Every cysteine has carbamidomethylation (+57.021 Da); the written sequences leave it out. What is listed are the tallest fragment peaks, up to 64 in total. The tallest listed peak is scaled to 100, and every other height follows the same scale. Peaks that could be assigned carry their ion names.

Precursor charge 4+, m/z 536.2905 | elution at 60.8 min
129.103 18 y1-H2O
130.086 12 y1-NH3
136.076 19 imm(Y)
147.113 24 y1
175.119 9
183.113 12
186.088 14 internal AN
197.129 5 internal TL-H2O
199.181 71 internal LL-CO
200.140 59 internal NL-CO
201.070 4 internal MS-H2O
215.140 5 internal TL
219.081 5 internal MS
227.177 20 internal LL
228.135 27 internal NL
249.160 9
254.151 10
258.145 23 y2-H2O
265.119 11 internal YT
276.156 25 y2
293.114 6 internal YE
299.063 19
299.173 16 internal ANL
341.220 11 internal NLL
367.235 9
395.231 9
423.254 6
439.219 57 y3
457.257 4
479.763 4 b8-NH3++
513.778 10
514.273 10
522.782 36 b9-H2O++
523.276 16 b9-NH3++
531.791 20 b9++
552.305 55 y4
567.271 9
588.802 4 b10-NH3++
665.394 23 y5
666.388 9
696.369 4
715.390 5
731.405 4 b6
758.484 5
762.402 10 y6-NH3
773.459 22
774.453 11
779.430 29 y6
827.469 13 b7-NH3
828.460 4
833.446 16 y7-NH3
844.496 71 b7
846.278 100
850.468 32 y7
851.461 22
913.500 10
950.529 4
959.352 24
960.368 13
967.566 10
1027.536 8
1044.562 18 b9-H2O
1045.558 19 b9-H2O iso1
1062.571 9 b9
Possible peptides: {"QIKPYTLMSMVANLLYEK": "99%"}
Theoretical neutral mass: 2141.1265 Da
Share of listed intensity explained: 69%
Backbone bonds with an ion: 10 of 17
Precursor neutral mass: 2141.133 Da
Residues whose order the peaks leave open: Q1-T6, M8-S9, M10-V11

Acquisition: Organism(s): Homo sapiens. Proteins were subjected to digestion with trypsin. The data were collected using HCD fragmentation.